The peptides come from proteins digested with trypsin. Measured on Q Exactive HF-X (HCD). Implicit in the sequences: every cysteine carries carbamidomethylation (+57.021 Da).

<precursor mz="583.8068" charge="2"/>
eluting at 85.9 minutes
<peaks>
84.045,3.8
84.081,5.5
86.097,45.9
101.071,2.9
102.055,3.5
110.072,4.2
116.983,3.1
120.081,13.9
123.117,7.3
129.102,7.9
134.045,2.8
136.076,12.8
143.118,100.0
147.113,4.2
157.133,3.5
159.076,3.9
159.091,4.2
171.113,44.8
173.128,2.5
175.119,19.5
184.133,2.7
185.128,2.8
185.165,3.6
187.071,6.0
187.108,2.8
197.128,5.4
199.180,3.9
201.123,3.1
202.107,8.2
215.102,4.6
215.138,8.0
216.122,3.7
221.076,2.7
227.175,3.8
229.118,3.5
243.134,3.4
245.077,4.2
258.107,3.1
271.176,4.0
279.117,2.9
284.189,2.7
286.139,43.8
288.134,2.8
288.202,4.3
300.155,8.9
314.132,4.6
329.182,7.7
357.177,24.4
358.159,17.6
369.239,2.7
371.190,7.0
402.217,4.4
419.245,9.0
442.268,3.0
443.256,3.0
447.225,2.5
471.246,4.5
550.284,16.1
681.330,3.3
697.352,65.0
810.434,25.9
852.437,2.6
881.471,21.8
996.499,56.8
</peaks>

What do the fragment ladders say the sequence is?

Charge 2+ and m/z 583.8068 put the neutral mass of the precursor at 1165.599 Da.

y ions: C-terminus first, starting mass water plus a proton (19.018):
y1 175.119: +156.101 = R
y2 288.202: +113.083 = L/I
y3 419.245: +131.043 = M
y4 550.284: +131.039 = M
y5 697.352: +147.068 = F
y6 810.434: +113.082 = L/I
y7 881.471: +71.037 = A
y8 996.499: +115.028 = D
From the final y ion to the whole peptide (MH+): 170.11 = a gap consistent with A + V, or G + L/I

b ladder, read from the N-terminal end, beginning with a proton (1.007):
b2 171.113: +170.106 = a gap consistent with A + V, or G + L/I
b3 286.139: +115.026 = D
b4 357.177: +71.038 = A

So far the sequence reads {170.106}DALFMMLR, with masses in place of the unread parts. Leu and Ile weigh the same, so both are written L.

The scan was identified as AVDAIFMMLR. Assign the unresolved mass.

AV accounts for the 170.106 gap (calc. 170.106).
Its calculated mass is 1165.599 Da, and the precursor gives 1165.599.

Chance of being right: 99%
Matched peaks:
L/I immonium 86.097
F immonium 120.081
a(2) 143.118
int(AI-CO) 157.133
int(DA-CO) 159.076
b(2) 171.113
y(1) 175.119
int(AI) 185.128
int(DA) 187.071
int(VD-CO) 187.108
int(VD) 215.102
y(2)-NH3 271.176
int(FM) 279.117
b(3) 286.139
y(2) 288.202
int(DAI) 300.155
a(4) 329.182
b(4) 357.177
y(3)-NH3 402.217
y(3) 419.245
int(DAIF) 447.225
y(4) 550.284
y(5) 697.352
y(6) 810.434
y(7) 881.471
y(8) 996.499